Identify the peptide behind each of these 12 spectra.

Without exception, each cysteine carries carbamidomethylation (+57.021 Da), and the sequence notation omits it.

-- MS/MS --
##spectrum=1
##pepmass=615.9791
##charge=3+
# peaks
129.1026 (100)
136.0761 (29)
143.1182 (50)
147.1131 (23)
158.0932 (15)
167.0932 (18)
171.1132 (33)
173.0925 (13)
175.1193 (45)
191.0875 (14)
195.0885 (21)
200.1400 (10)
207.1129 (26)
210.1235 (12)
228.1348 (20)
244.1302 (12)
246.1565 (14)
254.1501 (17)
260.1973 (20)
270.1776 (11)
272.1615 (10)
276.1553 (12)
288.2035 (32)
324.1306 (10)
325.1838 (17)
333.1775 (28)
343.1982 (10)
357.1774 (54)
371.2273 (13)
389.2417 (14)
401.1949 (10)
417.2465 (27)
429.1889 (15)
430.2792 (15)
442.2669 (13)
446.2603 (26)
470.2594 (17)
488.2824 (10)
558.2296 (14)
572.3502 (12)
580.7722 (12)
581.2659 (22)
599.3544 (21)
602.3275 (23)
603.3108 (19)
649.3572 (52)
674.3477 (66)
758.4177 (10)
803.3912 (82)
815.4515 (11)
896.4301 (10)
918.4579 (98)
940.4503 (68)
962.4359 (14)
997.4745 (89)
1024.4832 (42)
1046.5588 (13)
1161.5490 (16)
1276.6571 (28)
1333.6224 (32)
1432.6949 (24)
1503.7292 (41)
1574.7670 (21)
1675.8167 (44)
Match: AVTAAVTAHGAGHEETARP
Confidence: 99%
Calculated mass: 1844.9129 Da
Share of listed intensity explained: 24%
Protein: Linear gramicidin synthase subunit D (lgrD8, A0ABY3ZD90)
Residues the ladder does not order: A1-V2, T7-A8, G10-A11, G12-T16, R18-P19
Labelled peaks: {"896.4301": "y8", "1024.4832": "y10", "1161.5490": "y11", "581.2659": "y11^2", "1333.6224": "y13", "1432.6949": "y14", "1675.8167": "y17", "171.1132": "b2", "272.1615": "b3", "343.1982": "b4", "1503.7292": "b16", "1574.7670": "b17", "254.1501": "b3-H2O", "325.1838": "b4-H2O", "143.1182": "a2", "244.1302": "internal-TAA", "324.1306": "internal-GHE"}

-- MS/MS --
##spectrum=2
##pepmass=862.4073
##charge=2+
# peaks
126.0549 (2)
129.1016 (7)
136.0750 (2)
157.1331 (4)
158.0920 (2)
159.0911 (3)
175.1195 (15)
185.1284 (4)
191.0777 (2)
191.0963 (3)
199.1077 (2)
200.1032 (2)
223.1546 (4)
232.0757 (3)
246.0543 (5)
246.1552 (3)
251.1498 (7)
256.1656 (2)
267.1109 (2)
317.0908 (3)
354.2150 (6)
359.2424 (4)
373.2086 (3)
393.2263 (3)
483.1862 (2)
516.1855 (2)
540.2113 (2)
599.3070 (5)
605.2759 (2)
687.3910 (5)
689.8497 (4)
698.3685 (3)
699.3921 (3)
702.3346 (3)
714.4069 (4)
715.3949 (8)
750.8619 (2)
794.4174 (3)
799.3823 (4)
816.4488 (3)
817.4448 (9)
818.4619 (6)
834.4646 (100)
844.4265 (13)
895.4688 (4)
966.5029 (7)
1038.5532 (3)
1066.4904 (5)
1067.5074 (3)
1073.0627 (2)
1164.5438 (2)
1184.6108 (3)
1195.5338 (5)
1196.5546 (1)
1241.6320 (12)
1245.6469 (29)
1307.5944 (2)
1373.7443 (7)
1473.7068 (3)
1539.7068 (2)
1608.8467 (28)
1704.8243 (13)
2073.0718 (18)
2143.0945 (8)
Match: SEEHGFAATGSGSLFAR
Confidence: 90%
Calculated mass: 1722.7962 Da
Share of listed intensity explained: 13%
Protein: Proteasome subunit beta (prcB, A0ABY3ZBB1)
Residues the ladder does not order: S1-E3, F6-A7, G10-L14
Labelled peaks: {"175.1195": "y1", "246.1552": "y2", "393.2263": "y3", "794.4174": "y8", "895.4688": "y9", "966.5029": "y10", "1184.6108": "y12", "1241.6320": "y13", "689.8497": "y14^2", "483.1862": "b4", "540.2113": "b5", "158.0920": "y1-NH3"}

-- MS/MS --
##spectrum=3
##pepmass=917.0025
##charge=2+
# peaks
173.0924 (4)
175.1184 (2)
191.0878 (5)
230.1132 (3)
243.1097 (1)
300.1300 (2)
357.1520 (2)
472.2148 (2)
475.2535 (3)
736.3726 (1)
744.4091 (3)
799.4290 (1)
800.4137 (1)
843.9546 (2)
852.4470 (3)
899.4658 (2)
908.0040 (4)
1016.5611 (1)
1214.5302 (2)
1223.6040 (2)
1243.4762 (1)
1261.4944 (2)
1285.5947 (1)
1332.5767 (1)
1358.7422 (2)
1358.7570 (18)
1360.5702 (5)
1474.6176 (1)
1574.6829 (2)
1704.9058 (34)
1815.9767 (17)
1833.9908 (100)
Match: SRRPLAPSPAPLDEAGAK
Confidence: 90%
Calculated mass: 1831.9904 Da
Share of listed intensity explained: 15%
Protein: Phosphoenolpyruvate carboxylase (ppc, A0ABY3Z4W4)
Residues the ladder does not order: S1-L5, A6-A10, P11-D13, A15-A17
Labelled peaks: {"475.2535": "y5", "800.4137": "y8", "1223.6040": "y13", "1358.7570": "b13", "744.4091": "b14^2", "843.9546": "b17^2", "1016.5611": "b10-NH3", "799.4290": "b16-H2O^2", "908.0040": "precursor-H2O^2"}

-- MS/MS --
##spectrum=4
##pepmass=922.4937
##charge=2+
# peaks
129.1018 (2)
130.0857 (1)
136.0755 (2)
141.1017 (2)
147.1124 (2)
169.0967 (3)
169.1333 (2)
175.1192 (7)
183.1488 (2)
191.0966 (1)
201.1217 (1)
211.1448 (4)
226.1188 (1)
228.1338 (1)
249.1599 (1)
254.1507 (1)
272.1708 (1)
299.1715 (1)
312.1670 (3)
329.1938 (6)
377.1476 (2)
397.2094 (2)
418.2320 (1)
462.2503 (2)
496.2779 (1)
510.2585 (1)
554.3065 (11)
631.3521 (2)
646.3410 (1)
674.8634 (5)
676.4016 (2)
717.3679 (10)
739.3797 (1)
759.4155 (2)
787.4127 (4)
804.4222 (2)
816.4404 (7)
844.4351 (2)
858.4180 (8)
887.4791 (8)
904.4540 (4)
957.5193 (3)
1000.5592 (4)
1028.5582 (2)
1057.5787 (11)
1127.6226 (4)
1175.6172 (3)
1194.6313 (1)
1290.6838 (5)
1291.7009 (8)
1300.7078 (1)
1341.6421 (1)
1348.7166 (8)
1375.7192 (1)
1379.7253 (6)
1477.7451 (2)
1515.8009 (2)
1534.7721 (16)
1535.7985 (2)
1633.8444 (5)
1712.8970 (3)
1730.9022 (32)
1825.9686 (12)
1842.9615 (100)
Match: IPVGEGPHGLAVYPQPGR
Confidence: 99%
Calculated mass: 1842.9741 Da
Share of listed intensity explained: 52%
Protein: Lactonase, 7-bladed beta-propeller (SRIMR7_34160, A0ABY3ZA52)
Residues the ladder does not order: P14-Q15, P16-G17
Labelled peaks: {"175.1192": "y1", "329.1938": "y3", "554.3065": "y5", "717.3679": "y6", "816.4404": "y7", "887.4791": "y8", "1000.5592": "y9", "1057.5787": "y10", "1194.6313": "y11", "1291.7009": "y12", "646.3410": "y12^2", "1348.7166": "y13", "674.8634": "y13^2", "1477.7451": "y14", "739.3797": "y14^2", "1534.7721": "y15", "1633.8444": "y16", "1730.9022": "y17", "211.1448": "b2", "496.2779": "b5", "787.4127": "b8", "844.4351": "b9", "957.5193": "b10", "1028.5582": "b11", "1127.6226": "b12", "1290.6838": "b13", "1515.8009": "b15", "312.1670": "y3-NH3", "1712.8970": "y17-H2O", "183.1488": "a2", "759.4155": "a8", "226.1188": "internal-PQ", "254.1507": "internal-PVG", "136.0755": "immonium Y"}

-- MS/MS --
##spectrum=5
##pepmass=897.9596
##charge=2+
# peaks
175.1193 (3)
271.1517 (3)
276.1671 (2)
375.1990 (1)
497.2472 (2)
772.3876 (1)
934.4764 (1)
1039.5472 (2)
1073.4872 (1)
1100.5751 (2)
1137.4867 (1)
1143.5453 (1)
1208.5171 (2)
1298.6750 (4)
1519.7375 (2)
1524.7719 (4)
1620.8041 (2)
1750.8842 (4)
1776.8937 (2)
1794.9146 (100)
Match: GGRPEPTPAAPLFEAER
Confidence: 90%
Calculated mass: 1793.9060 Da
Share of listed intensity explained: 86%
Protein: Cytoskeletal protein RodZ (SRIMR7_10455, A0ABY3YX31)
Residues the ladder does not order: G1-R3, P4-E5, P6-T7, P8-A10, P11-E14, A15-E16
Labelled peaks: {"175.1193": "y1", "375.1990": "y3", "1100.5751": "y10", "1298.6750": "y12", "1524.7719": "y14", "271.1517": "b3", "497.2472": "b5", "934.4764": "b10", "1620.8041": "b16", "1794.9146": "precursor"}

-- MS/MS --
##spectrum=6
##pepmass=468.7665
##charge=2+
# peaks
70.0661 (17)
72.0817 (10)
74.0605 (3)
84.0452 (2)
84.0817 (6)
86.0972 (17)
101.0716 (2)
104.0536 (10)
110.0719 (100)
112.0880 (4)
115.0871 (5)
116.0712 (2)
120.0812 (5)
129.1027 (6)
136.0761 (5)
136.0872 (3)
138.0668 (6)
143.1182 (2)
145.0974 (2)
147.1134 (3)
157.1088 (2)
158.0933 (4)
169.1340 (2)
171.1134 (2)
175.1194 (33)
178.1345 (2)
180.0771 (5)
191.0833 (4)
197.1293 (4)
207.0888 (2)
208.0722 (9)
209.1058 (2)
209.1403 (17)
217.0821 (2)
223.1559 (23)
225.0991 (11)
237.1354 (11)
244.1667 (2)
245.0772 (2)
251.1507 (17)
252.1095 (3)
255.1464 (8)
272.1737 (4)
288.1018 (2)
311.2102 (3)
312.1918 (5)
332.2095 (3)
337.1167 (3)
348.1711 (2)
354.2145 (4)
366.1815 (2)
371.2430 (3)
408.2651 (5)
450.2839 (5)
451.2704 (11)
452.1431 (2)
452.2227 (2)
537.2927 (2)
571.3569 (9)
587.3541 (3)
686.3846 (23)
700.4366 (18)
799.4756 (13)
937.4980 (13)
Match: HLDVTVPR
Confidence: 99%
Calculated mass: 935.5189 Da
Share of listed intensity explained: 59%
Protein: Peroxyureidoacrylate/ureidoacrylate amidohydrolase RutB (rutB, A0ABY3ZD48)
Residues the ladder does not order: V4-T5
Labelled peaks: {"175.1194": "y1", "272.1737": "y2", "371.2430": "y3", "571.3569": "y5", "686.3846": "y6", "799.4756": "y7", "251.1507": "b2", "366.1815": "b3", "157.1088": "y1-H2O", "158.0933": "y1-NH3", "255.1464": "y2-NH3", "354.2145": "y3-NH3", "348.1711": "b3-H2O", "223.1559": "a2", "169.1340": "internal-VP-CO", "197.1293": "internal-VP", "70.0661": "immonium P", "72.0817": "immonium V", "74.0605": "immonium T", "86.0972": "immonium L/I", "110.0719": "immonium H", "112.0880": "immonium R-NH3"}

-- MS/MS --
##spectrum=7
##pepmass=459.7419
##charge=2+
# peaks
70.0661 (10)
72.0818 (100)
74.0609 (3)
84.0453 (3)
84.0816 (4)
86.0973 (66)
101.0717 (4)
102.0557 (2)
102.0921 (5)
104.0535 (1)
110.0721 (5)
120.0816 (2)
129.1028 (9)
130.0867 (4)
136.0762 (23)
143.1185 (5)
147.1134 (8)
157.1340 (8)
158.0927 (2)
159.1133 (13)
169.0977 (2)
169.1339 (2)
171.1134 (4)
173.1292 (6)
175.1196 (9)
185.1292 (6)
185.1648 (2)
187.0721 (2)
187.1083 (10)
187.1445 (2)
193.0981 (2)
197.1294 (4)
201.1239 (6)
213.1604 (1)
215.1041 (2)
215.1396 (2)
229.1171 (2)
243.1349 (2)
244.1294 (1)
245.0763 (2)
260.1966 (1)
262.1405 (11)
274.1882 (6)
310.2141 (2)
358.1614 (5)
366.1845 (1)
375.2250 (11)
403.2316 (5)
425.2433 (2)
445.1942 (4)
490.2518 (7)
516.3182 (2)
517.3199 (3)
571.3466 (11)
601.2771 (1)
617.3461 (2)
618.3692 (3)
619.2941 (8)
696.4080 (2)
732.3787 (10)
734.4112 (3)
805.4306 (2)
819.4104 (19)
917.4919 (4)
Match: VSLEDLDK
Confidence: 99%
Calculated mass: 917.4706 Da
Share of listed intensity explained: 67%
Protein: Translation initiation factor IF-2 (infB, A0ABY3YYQ4)
Residues the ladder does not order: none
Labelled peaks: {"147.1134": "y1", "262.1405": "y2", "375.2250": "y3", "490.2518": "y4", "619.2941": "y5", "732.3787": "y6", "819.4104": "y7", "187.1083": "b2", "129.1028": "y1-H2O", "130.0867": "y1-NH3", "244.1294": "y2-H2O", "169.0977": "b2-H2O", "159.1133": "a2", "173.1292": "internal-SL-CO", "201.1239": "internal-SL", "215.1396": "internal-LE-CO", "229.1171": "internal-DL", "243.1349": "internal-LE", "245.0763": "internal-ED", "358.1614": "internal-LED", "445.1942": "internal-SLED", "72.0818": "immonium V", "84.0453": "immonium E-H2O", "84.0816": "immonium K-NH3", "86.0973": "immonium L/I", "102.0557": "immonium E"}

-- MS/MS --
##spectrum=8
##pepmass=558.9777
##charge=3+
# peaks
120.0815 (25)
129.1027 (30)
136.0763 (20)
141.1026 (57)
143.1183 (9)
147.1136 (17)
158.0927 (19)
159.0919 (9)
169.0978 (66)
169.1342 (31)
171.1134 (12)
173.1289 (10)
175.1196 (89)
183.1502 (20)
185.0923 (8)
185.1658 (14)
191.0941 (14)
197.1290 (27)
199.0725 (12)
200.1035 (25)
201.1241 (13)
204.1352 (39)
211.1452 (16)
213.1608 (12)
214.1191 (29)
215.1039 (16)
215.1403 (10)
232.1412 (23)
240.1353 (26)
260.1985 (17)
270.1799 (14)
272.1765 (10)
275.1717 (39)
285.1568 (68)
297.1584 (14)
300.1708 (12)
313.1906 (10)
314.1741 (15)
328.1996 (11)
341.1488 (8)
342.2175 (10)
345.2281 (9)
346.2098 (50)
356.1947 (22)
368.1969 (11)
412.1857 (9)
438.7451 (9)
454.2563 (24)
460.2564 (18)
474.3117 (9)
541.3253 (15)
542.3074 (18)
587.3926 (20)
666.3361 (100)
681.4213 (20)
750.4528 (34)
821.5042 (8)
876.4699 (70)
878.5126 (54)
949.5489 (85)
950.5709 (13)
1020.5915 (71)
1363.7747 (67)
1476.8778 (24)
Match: ESLSLGVLPLPDAAHR
Confidence: 90%
Calculated mass: 1673.9101 Da
Share of listed intensity explained: 26%
Protein: ATP-dependent DNA helicase RecQ (recQ1, A0ABY3YYR1)
Residues the ladder does not order: E1-L8, P9-L10, P11-D12
Labelled peaks: {"175.1196": "y1", "454.2563": "y4", "666.3361": "y6", "876.4699": "y8", "438.7451": "y8^2", "1363.7747": "b14", "158.0927": "y1-NH3", "199.0725": "b2-H2O", "878.5126": "b9-H2O"}

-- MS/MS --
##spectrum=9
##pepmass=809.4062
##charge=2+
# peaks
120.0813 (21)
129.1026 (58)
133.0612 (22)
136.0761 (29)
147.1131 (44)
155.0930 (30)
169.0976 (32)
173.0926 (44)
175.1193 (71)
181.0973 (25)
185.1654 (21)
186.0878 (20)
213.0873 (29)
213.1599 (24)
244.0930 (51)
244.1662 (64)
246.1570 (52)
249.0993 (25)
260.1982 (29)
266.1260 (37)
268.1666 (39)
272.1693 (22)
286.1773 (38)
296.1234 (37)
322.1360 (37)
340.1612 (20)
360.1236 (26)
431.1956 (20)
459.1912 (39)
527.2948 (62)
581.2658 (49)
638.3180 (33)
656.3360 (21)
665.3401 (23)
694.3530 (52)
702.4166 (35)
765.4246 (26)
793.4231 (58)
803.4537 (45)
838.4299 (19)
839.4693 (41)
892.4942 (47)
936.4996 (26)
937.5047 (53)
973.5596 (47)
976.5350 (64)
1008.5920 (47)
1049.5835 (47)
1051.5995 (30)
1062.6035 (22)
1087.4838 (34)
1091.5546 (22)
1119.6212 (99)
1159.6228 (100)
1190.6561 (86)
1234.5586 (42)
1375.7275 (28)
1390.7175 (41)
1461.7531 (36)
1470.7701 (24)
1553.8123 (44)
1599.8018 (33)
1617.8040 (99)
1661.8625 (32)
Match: M[Oxidation]PDVGEGLTEAEILK
Confidence: 99%
Calculated mass: 1616.7967 Da
Share of listed intensity explained: 23%
Protein: Dihydrolipoamide acetyltransferase component of pyruvate dehydrogenase complex (pdhC, A0ABY3Z3B4)
Residues the ladder does not order: P2-D3, G5-E6, G7-L8, T9-I13
Labelled peaks: {"147.1131": "y1", "260.1982": "y2", "803.4537": "y7", "973.5596": "y9", "1159.6228": "y11", "1470.7701": "y14", "360.1236": "b3", "459.1912": "b4", "129.1026": "y1-H2O", "181.0973": "b2-CH4SO", "296.1234": "b3-CH4SO", "431.1956": "a4", "1617.8040": "precursor"}

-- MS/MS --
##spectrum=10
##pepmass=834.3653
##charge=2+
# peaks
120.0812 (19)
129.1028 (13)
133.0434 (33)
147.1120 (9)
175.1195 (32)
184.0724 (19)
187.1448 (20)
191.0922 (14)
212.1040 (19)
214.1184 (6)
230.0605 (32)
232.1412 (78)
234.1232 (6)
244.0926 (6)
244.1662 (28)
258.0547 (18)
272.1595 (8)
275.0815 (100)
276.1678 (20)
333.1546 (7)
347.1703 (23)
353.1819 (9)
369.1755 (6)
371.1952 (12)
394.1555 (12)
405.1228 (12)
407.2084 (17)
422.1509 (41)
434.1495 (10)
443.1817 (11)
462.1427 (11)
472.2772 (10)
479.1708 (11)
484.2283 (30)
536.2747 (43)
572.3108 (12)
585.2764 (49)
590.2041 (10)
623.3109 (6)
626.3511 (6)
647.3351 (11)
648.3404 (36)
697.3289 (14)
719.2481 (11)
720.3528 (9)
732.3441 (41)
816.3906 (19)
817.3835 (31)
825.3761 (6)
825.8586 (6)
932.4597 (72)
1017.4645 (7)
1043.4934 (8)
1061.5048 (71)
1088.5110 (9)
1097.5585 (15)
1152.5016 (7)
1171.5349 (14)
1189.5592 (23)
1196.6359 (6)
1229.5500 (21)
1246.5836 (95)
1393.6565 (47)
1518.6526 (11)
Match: CNFGQEVTFTHDGR
Confidence: 99%
Calculated mass: 1666.7158 Da
Share of listed intensity explained: 63%
Protein: Ferric nitrobindin-like protein (SRIMR7_16630, A0ABY3Z210)
Residues the ladder does not order: C1-N2, V7-T8
Labelled peaks: {"175.1195": "y1", "232.1412": "y2", "347.1703": "y3", "484.2283": "y4", "585.2764": "y5", "732.3441": "y6", "932.4597": "y8", "1061.5048": "y9", "1189.5592": "y10", "1246.5836": "y11", "1393.6565": "y12", "697.3289": "y12^2", "275.0815": "b2", "422.1509": "b3", "479.1708": "b4", "1043.4934": "y9-H2O", "1229.5500": "y11-NH3", "258.0547": "b2-NH3", "405.1228": "b3-NH3", "462.1427": "b4-NH3", "590.2041": "b5-NH3", "719.2481": "b6-NH3", "133.0434": "a1", "394.1555": "a3", "825.8586": "precursor-NH3^2", "333.1546": "internal-FGQ", "120.0812": "immonium F"}

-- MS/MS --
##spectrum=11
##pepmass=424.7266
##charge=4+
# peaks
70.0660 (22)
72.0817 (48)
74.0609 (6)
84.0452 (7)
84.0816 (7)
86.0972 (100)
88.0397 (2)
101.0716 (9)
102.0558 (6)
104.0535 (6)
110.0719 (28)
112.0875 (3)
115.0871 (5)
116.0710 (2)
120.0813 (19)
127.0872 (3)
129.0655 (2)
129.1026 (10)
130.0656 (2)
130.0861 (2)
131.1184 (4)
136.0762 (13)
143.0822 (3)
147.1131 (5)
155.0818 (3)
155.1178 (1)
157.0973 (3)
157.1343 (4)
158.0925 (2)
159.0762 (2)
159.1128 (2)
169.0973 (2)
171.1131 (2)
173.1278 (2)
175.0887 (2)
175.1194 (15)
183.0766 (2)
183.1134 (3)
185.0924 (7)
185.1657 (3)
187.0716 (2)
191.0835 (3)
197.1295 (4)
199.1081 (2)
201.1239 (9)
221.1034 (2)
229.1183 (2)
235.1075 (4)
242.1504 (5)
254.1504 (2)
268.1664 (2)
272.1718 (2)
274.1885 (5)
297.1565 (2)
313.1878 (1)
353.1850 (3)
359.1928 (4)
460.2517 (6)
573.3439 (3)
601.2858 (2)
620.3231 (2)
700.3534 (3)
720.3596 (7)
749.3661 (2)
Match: LQAMADKHDIIGEVR
Confidence: 90%
Calculated mass: 1694.8774 Da
Share of listed intensity explained: 60%
Protein: (S)-3-amino-2-methylpropionate transaminase (gabT, A0ABY3YZA6)
Residues the ladder does not order: L1-Q2, M4-I11, G12-E13
Labelled peaks: {"175.1194": "y1", "274.1885": "y2", "460.2517": "y4", "242.1504": "b2", "313.1878": "b3", "158.0925": "y1-NH3", "159.0762": "internal-AD-CO", "171.1131": "internal-IG", "187.0716": "internal-AD", "201.1239": "internal-DI-CO", "229.1183": "internal-DI", "72.0817": "immonium V", "84.0452": "immonium E-H2O", "84.0816": "immonium K-NH3", "86.0972": "immonium L/I", "88.0397": "immonium D", "101.0716": "immonium Q", "102.0558": "immonium E", "104.0535": "immonium M", "110.0719": "immonium H", "112.0875": "immonium R-NH3"}

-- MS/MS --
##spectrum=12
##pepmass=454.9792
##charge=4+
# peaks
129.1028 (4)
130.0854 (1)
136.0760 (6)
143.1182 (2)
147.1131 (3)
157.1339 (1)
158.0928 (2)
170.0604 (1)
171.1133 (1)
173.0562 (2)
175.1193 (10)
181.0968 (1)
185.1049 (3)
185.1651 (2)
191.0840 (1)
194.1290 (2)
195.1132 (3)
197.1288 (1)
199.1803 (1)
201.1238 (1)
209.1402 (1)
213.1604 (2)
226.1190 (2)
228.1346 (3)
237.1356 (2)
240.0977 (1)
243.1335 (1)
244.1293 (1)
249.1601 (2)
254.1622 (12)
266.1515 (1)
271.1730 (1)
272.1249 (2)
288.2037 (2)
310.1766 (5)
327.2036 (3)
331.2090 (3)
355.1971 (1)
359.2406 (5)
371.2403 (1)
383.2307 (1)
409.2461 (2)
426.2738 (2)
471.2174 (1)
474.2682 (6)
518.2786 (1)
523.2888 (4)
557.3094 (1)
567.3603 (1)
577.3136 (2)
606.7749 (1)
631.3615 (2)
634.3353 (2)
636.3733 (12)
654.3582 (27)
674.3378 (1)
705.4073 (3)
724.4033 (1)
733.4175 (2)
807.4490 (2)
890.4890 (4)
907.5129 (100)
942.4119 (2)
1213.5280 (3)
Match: QQIDEHHAVGDLDALR
Confidence: 90%
Calculated mass: 1815.8864 Da
Share of listed intensity explained: 13%
Protein: DUF349 domain-containing protein (SRIMR7_34255, A0ABY3ZBG8)
Residues the ladder does not order: Q1-L12
Labelled peaks: {"175.1193": "y1", "288.2037": "y2", "359.2406": "y3", "474.2682": "y4", "158.0928": "y1-NH3", "271.1730": "y2-NH3", "240.0977": "b2-NH3", "942.4119": "b8-NH3", "471.2174": "b8-H2O^2", "1213.5280": "b11-NH3", "606.7749": "b11-H2O^2"}

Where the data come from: The sample material stems from Streptomyces rimosus subsp. rimosus. Digestion enzyme: trypsin. These spectra were measured on Q Exactive HF. Peaks come from MaxQuant's processed lists, in which most multiply charged fragments are given as 1+.